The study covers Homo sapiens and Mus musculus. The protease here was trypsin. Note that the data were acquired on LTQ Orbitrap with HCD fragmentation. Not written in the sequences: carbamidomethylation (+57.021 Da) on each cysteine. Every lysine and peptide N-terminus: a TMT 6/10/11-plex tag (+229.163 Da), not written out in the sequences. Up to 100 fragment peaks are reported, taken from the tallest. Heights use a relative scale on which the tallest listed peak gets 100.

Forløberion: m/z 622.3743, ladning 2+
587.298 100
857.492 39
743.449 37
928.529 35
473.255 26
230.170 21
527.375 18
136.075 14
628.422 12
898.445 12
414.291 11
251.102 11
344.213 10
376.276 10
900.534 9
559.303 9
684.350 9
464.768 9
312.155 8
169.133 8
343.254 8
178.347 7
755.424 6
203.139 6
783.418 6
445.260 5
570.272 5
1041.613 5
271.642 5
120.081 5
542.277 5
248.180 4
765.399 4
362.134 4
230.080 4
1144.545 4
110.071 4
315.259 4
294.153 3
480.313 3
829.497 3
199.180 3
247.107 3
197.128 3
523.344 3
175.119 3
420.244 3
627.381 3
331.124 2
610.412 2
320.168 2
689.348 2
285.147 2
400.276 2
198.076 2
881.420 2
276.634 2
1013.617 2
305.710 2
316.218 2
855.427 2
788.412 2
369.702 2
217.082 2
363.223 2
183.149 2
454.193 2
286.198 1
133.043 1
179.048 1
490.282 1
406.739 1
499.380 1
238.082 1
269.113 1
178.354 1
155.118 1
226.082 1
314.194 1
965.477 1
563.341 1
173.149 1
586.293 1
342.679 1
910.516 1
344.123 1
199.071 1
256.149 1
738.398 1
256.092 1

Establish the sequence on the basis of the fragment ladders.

Precursor: m/z 622.3743; charge: 2+; neutral mass: 1242.734 Da.

b fragments, read from the N-terminus, starting with one proton (1.007):
b1 343.254: +342.247 = L/I with the terminal +229.16
b2 414.291: +71.037 = A
b3 527.375: +113.084 = L/I
b4 628.422: +101.047 = T
b5 743.449: +115.027 = D
b6 857.492: +114.043 = N
b7 928.529: +71.037 = A
b8 1041.613: +113.084 = L/I
From: last b ion; to: whole peptide (MH+ - H2O); difference: 184.12 = a mass that would fit A + L/I

Combined: LALTDNAL[184.12]. These steps give only the mass of each gap. L is written for L/I.

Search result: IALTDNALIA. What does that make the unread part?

184.12 = IA (calculated 184.121)
Peptide mass: 1242.739 Da (calculated).

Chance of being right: 0.99
Peak identities: 203.139 (y2); 230.170 (intact tag); 315.259 (a1); 331.124 (internal-TDN); 343.254 (b1); 414.291 (b2); 499.380 (a3); 527.375 (b3); 610.412 (b4-H2O); 628.422 (b4); 743.449 (b5); 829.497 (a6); 857.492 (b6); 900.534 (a7); 910.516 (b7-H2O); 928.529 (b7); 1013.617 (a8); 1041.613 (b8)